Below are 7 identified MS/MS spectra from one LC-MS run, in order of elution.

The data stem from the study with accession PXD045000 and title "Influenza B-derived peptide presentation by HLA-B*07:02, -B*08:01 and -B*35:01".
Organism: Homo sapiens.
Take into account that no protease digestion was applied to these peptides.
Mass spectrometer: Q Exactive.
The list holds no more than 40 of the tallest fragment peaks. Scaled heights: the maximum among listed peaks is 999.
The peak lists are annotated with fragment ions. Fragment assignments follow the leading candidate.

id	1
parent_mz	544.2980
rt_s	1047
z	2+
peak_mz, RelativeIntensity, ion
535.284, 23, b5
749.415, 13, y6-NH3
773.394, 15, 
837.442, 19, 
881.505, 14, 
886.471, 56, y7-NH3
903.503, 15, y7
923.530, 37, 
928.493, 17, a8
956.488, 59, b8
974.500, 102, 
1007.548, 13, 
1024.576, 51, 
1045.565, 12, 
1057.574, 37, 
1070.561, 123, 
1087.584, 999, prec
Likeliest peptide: SPHGRRQHL
Conf.: 90%
Chemical formula: C45H74N20O12 | Monoisotopic mass: 1086.5795 Da

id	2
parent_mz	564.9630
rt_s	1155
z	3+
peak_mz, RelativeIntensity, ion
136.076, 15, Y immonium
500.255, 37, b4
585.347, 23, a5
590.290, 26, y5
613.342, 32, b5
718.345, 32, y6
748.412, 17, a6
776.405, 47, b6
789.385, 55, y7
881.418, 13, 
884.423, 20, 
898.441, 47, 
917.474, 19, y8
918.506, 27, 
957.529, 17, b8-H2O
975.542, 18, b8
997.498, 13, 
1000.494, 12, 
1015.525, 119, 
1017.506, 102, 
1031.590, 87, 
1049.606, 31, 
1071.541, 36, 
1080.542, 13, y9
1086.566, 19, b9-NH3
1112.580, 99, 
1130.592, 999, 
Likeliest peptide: RNTQIYKAQAQTDR
Conf.: 90%
Chemical formula: C70H117N25O24 | Monoisotopic mass: 1691.8703 Da

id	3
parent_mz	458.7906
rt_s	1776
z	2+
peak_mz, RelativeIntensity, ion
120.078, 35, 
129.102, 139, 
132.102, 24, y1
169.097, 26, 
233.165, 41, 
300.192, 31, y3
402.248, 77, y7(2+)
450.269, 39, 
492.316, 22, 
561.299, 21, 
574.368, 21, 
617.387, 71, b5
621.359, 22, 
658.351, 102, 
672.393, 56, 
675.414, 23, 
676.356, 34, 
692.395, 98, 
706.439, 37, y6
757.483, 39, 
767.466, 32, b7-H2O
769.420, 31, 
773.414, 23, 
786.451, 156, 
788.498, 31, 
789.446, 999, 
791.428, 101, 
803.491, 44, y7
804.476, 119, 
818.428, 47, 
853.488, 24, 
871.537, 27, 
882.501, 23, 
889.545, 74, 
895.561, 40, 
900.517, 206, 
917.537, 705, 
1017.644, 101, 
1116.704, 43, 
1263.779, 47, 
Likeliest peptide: LPLRHPAL
Conf.: 90%
Chemical formula: C43H73N13O9 | Monoisotopic mass: 915.5654 Da

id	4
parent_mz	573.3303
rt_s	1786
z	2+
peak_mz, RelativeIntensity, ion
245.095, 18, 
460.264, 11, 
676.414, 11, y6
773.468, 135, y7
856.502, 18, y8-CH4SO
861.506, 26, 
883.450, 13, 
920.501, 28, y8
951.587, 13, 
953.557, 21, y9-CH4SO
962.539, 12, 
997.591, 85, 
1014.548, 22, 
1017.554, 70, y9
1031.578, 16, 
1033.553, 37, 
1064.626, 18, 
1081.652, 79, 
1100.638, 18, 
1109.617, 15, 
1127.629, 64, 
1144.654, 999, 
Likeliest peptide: KPM[Oxidation]PPRPPLP
Conf.: 90%
Chemical formula: C53H88N14O12S | Monoisotopic mass: 1144.6427 Da

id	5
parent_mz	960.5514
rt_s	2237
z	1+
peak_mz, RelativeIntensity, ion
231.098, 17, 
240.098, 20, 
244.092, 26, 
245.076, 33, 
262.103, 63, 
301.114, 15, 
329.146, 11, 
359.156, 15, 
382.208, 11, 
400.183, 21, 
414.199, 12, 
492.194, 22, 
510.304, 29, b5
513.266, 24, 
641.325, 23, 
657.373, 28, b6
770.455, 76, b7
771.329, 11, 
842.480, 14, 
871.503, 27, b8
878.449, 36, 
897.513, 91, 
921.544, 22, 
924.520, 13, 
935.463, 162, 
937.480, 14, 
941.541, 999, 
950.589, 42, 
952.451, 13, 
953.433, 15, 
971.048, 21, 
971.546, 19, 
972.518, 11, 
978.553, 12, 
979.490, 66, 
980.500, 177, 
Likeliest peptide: KPANVFITA
Conf.: 90%
Chemical formula: C45H73N11O12 | Monoisotopic mass: 959.5440 Da

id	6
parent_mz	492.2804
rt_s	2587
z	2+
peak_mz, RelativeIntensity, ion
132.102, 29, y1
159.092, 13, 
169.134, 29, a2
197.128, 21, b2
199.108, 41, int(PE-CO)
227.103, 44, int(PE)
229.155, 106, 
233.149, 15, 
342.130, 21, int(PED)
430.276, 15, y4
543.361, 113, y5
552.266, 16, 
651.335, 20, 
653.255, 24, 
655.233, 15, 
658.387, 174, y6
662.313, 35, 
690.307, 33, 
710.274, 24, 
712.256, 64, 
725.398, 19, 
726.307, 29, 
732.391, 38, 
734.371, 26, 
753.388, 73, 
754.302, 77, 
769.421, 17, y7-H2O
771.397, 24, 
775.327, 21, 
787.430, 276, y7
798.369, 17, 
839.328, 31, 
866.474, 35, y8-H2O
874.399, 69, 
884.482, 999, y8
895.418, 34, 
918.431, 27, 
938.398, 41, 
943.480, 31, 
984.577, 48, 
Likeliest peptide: VPEDIRAAL
Conf.: 99%
Chemical formula: C43H74N12O14 | Monoisotopic mass: 982.5447 Da

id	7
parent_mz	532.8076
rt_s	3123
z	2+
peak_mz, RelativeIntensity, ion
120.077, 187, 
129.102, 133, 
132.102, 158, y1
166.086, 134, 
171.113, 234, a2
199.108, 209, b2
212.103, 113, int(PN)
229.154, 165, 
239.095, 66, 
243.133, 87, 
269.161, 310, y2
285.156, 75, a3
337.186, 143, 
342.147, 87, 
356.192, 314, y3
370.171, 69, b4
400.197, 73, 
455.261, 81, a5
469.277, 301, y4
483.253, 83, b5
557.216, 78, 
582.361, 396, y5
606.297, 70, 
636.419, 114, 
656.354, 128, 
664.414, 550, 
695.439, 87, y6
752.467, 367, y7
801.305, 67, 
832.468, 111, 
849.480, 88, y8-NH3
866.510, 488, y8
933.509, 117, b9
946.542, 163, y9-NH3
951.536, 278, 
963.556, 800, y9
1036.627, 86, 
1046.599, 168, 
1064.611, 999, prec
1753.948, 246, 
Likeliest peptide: TPNGLILSHL
Conf.: 99%
Chemical formula: C48H81N13O14 | Monoisotopic mass: 1063.6026 Da